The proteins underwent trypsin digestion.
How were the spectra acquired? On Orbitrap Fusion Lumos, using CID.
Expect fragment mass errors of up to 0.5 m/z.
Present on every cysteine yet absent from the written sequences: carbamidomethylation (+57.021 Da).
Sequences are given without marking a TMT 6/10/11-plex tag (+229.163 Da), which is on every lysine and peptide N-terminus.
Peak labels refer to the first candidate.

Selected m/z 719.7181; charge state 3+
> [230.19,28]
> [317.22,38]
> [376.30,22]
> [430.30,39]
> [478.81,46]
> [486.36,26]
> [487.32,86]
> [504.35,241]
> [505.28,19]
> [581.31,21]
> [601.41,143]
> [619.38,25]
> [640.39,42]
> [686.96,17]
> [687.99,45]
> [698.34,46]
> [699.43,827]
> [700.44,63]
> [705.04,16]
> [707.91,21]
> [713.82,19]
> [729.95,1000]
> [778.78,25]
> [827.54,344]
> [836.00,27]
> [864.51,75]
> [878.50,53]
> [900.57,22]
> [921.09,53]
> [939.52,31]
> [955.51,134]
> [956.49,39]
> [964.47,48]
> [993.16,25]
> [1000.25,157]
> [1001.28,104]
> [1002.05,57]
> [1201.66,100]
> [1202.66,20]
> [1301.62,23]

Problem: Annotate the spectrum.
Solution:
ion	m/z
y1 +K	376.30
y2 +Q	504.35
y3 +D	619.38
y5 +CV	878.50
y8 +PPE	1201.66
y10++ +TR	729.95
y12++ +PD	836.00
y13++ +G	864.51
y14++ +L	921.09
b1 +S	317.22
b2 +L	430.30
b3 +G	487.32
b5 +PD	699.43
b7++ +TR	478.81
b10++ +PPE	640.39
b13++ +CVD	827.54
y2-H2O	486.36
b7-NH3	939.52
y8++ or y3-H2O	601.41
y2 iso1	505.28
y8 iso1	1202.66

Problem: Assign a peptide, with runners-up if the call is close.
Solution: SLGPDTRPPECVDQK (99%)

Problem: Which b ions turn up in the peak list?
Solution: b1, b2, b3, b5, b7, b10 and b13.

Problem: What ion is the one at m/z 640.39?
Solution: m/z 640.39 is assigned as b10++, that is, the first 10 residues (SLGPDTRPPE), charge 2+.